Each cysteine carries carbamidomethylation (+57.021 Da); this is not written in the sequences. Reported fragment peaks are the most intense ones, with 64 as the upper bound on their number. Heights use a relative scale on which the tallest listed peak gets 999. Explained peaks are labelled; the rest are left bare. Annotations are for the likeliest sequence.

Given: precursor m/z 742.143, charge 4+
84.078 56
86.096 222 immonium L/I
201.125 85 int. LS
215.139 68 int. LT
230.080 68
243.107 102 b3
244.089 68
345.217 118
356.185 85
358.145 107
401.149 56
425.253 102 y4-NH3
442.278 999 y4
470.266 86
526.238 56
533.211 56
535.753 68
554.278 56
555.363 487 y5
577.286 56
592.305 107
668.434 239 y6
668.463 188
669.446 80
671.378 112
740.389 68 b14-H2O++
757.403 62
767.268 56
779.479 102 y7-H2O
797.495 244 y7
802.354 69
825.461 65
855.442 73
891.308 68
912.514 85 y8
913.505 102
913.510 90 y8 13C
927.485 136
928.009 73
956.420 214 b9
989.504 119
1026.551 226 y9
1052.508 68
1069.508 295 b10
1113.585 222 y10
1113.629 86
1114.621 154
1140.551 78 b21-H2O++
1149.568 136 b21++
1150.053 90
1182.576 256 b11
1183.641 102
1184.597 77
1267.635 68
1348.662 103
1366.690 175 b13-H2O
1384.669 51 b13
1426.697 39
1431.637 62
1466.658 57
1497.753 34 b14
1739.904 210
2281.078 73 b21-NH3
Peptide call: AGNDANRQELLTTLQNLSNDELLPVAR (high)
Modifications: none | Chemical formula: C124H209N39O45 | Monoisotopic mass: 2964.5265 Da | Share of listed intensity explained: 58% | Backbone bonds with an ion: 13 of 26 | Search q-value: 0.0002 | Source protein: Phosphoenolpyruvate carboxylase (ppc, Q8X743) | Order not fixed by the main ion series: A1-N3, D4-E9, Q15-L17, P24-R27

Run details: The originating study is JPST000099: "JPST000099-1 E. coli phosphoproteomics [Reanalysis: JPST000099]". The specimen is from Escherichia coli. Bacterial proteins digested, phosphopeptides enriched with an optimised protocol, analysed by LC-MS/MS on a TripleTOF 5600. Sample conditions: extract: phosphopeptide enrichment. The digestion used trypsin. The data come from TripleTOF 5600.